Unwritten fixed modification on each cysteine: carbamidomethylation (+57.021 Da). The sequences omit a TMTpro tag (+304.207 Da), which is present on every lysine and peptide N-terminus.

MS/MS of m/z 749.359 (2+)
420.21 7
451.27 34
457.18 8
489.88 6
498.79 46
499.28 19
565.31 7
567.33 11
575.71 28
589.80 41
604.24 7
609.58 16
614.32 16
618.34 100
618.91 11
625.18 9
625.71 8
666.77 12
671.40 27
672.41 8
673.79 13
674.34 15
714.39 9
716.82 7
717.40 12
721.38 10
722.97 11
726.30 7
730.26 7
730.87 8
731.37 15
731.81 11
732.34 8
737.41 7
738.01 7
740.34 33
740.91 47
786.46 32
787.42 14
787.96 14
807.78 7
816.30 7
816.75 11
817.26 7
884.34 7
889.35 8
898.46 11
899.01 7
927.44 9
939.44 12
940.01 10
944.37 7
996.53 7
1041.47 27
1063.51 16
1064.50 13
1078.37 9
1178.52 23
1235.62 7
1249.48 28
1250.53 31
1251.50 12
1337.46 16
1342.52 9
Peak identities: b_1 = 420.21; y_4 = 457.18; b_7^2 = 589.80; b_8^2 = 618.34; y_6 = 731.37; precursor-H2O^2 = 740.34; b_5 = 927.44; b_6 = 1041.47; y_9 = 1078.37; b_7 = 1178.52; b_8 = 1235.62
Call: DVFTCNHGPF
ID confidence: 99%
Modifications: only the fixed ones
Explained intensity: 28%
From protein: GH64 domain-containing protein (KY5_7068c, A0A291QKP8)
Organism: Streptomyces formicae
Specificity: one end was not made by the enzyme

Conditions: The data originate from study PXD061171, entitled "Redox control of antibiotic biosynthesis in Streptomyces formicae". Species sampled: Streptomyces formicae. Sample conditions: material: whole-cell biomass; medium: SFM agar; time: 5 days growth. Digestion: trypsin. The instrument was Orbitrap Eclipse, and the fragmentation method was CID. Low-resolution MS/MS; allow 0.5 m/z on fragment masses.